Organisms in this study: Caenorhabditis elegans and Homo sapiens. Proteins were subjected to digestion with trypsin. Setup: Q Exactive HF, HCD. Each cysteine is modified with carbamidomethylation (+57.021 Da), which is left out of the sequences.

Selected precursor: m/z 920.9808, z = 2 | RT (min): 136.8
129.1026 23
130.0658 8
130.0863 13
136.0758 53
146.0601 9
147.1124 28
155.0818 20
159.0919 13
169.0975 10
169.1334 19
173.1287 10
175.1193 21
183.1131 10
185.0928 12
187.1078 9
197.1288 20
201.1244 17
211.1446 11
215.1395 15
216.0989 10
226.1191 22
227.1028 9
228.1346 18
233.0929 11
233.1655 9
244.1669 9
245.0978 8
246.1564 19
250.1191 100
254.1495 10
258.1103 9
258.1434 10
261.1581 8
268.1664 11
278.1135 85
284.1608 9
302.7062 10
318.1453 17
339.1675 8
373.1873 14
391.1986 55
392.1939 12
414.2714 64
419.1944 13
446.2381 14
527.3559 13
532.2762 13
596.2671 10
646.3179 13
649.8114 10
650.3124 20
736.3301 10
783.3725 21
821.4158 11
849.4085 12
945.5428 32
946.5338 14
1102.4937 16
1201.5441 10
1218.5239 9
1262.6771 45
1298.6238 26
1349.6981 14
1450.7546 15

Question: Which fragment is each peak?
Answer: 147.1124: y1 | 414.2714: y4 | 527.3559: y5 | 945.5428: y9 | 1262.6771: y12 | 1349.6981: y13 | 1450.7546: y14 | 278.1135: b2 | 391.1986: b3 | 129.1026: y1-H2O | 130.0863: y1-NH3 | 373.1873: b3-H2O | 250.1191: a2 | 155.0818: internal-PG | 185.0928: internal-SP | 197.1288: internal-IT-H2O | 211.1446: internal-LP | 215.1395: internal-IT | 268.1664: internal-LPG | 318.1453: internal-PGY | 419.1944: internal-YPSA | 532.2762: internal-PSAYL | 136.0758: Imm-Y

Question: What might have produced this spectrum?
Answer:
* NYITSPGYPSAYLPGIK (0.99)